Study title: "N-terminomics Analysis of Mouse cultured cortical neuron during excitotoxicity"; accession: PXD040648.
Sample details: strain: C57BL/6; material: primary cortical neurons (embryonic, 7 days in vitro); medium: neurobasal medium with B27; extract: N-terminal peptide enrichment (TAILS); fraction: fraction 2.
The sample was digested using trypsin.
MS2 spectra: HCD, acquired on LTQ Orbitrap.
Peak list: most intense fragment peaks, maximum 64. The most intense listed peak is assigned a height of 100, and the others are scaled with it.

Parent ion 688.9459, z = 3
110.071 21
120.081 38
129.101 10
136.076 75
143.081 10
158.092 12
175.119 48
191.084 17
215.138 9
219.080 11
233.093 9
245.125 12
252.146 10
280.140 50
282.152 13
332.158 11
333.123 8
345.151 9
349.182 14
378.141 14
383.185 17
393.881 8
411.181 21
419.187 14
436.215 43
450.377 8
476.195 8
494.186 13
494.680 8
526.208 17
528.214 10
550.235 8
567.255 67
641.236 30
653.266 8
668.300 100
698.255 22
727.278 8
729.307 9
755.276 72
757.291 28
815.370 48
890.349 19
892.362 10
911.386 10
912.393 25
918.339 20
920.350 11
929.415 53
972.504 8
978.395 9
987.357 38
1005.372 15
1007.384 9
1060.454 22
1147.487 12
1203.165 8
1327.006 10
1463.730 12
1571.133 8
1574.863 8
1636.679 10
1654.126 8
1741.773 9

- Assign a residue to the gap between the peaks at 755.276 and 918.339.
  Gap: 163.063 | Match: tyrosine (Y) | Residue mass: 163.063

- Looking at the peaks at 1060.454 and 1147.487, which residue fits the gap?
  The gap equals 87.033 and corresponds to serine (S), which has a residue mass of 87.032.

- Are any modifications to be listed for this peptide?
  Reportable modification: yes; dimethylation on the N-terminus.

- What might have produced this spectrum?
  {"(+28.03)-GGHMDDGGYSMNFTMSSSR": "fairly high, 90%"}

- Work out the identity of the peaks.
  110.071: Imm-H; 120.081: Imm-F; 136.076: Imm-Y; 143.081: b2; 158.092: y1-NH3; 175.119: y1; 191.084: internal-SM-CO; 219.080: internal-SM; 233.093: internal-TM; 245.125: y2-NH3; 252.146: a3; 280.140: b3; 332.158: y3-NH3; 333.123: internal-SMN; 349.182: y3; 378.141: b8++; 383.185: a4; 411.181: b4; 419.187: y4-NH3; 436.215: y4; 494.186: b10-H2O++; 526.208: b5; 567.255: y5; 641.236: b6; 668.300: y6; 698.255: b7; 727.278: a8; 755.276: b8; 815.370: y7; 890.349: a9; 912.393: y8-NH3; 918.339: b9; 929.415: y8; 987.357: b10-H2O; 1005.372: b10; 1060.454: y9; 1147.487: y10